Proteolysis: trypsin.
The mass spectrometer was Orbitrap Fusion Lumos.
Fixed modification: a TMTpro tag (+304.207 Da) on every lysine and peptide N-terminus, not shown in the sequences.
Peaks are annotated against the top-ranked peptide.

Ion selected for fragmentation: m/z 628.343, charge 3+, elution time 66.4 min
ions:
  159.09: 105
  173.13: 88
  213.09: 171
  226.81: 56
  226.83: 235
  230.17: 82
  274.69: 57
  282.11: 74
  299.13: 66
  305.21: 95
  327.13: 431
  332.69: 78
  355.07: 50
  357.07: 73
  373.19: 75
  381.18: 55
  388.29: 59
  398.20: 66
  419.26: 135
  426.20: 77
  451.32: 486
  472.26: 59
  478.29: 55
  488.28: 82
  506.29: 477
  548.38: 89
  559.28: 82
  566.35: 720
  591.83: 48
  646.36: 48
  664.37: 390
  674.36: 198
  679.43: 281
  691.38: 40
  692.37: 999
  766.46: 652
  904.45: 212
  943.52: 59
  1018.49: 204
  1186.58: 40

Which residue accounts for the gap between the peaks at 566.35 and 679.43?
Spacing 113.08 -> leucine or isoleucine (L/I), residue mass 113.08.

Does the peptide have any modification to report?
No, none to report.

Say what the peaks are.
451.32 (y1) | 566.35 (y2) | 679.43 (y3) | 766.46 (y4) | 419.26 (b1) | 506.29 (b2) | 692.37 (b3) | 904.45 (b5) | 1018.49 (b6) | 488.28 (b2-H2O) | 674.36 (b3-H2O) | 1186.58 (b8-H2O) | 478.29 (a2) | 664.37 (a3) | 213.09 (internal PD) | 327.13 (internal PDN) | 426.20 (internal PDNV) | 159.09 (imm W) | 305.21 (tag ion)

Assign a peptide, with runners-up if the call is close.
NSWPDNVSLDK
Confidence: 0.99

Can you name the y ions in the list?
y1, y2, y3 and y4.

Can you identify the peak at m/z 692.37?
Identity of m/z 692.37: b3 - the first 3 residues (NSW), charge 1+.

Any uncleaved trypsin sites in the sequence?
No.